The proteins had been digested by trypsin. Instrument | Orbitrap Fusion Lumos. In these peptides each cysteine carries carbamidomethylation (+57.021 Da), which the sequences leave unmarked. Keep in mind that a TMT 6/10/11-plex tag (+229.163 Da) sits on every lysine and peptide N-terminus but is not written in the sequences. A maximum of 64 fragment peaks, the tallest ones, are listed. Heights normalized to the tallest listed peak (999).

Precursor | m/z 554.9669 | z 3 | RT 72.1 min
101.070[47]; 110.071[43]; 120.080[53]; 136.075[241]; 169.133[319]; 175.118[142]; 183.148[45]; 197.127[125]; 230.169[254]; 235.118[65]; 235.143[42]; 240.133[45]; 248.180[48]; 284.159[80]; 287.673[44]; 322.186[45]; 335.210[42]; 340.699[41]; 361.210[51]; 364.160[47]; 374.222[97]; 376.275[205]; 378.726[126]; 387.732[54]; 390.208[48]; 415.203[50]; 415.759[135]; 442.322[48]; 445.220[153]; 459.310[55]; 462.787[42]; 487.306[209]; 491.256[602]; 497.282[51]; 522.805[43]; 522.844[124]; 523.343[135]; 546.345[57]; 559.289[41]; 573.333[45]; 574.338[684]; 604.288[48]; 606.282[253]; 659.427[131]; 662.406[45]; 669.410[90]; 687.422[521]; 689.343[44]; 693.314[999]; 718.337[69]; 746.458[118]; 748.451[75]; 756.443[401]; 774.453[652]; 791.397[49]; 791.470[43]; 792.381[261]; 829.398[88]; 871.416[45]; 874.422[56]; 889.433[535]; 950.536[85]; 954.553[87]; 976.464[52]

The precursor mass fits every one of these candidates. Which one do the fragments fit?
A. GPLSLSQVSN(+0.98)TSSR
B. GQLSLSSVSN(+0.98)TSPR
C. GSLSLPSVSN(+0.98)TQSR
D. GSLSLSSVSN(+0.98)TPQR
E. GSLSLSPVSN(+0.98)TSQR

GSLSLSPVSN(+0.98)TSQR, listed as E.

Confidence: confident
Annotation: 693.314 = y6, 574.338 = b4, 774.453 = b6, 491.256 = y4, 889.433 = y8, 687.422 = b5, 756.443 = b6-H2O, 169.133 = PV-CO internal, 792.381 = y7, 230.169 = tag ion, 606.282 = y5, 487.306 = b3, 445.220 = y8++, 175.118 = y1, 659.427 = a5, 197.127 = PV internal, 746.458 = a6, 374.222 = b2, 669.410 = b5-H2O, 284.159 = SPV internal, 546.345 = a4, 459.310 = a3, 976.464 = y9, 390.208 = y3, 101.070 = imm. Q, 871.416 = y8-H2O